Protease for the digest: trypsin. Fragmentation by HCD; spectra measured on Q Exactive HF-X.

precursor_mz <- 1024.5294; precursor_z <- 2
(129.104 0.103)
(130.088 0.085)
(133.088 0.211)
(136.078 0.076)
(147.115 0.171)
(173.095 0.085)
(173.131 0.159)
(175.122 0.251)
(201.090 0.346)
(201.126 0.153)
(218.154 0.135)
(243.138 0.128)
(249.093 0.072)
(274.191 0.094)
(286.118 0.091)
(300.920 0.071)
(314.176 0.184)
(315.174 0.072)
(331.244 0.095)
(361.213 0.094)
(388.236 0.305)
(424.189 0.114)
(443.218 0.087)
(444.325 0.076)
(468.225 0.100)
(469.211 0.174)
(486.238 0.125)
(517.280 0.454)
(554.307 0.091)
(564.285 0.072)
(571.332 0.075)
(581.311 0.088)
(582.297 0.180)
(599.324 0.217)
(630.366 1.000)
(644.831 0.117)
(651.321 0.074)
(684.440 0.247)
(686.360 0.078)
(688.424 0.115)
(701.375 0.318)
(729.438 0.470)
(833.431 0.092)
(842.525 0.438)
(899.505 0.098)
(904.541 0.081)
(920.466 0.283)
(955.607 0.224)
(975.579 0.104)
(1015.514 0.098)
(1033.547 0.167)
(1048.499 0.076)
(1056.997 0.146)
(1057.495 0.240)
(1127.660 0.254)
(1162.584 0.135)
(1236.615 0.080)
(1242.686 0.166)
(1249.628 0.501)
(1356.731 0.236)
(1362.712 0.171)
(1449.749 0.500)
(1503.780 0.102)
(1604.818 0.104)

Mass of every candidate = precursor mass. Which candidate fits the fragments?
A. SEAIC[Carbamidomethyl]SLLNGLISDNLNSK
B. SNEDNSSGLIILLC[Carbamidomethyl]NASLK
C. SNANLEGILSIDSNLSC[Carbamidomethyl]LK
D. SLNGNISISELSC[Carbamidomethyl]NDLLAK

SLNGNISISELSC[Carbamidomethyl]NDLLAK, choice D.

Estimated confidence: probable, 90%
Labelled peaks:
m/z 129.104: y1-H2O
m/z 130.088: y1-NH3
m/z 147.115: y1
m/z 173.131: a2
m/z 201.126: b2
m/z 218.154: y2
m/z 286.118: NGN internal
m/z 315.174: b3
m/z 331.244: y3
m/z 444.325: y4
m/z 468.225: b5-H2O
m/z 469.211: b5-NH3
m/z 486.238: b5
m/z 517.280: y9++
m/z 571.332: a6
m/z 581.311: b6-H2O
m/z 582.297: b6-NH3
m/z 599.324: b6
m/z 686.360: b7
m/z 833.431: y7
m/z 920.466: y8
m/z 1015.514: b10
m/z 1033.547: y9
m/z 1162.584: y10
m/z 1249.628: y11
m/z 1362.712: y12
m/z 1449.749: y13
Looks chimeric with: AEIETM[Oxidation]NDGDILVLENVR, 2+, precursor 1024.02. Ions: y1 175.122, b2 201.090, y2 274.191, b3 314.176, y3 388.236, b4 443.218, y5 630.366, y6 729.438, y7 842.525, y8 955.607, y10 1127.660, y11 1242.686, y12 1356.731, y13 1503.780, y14 1604.818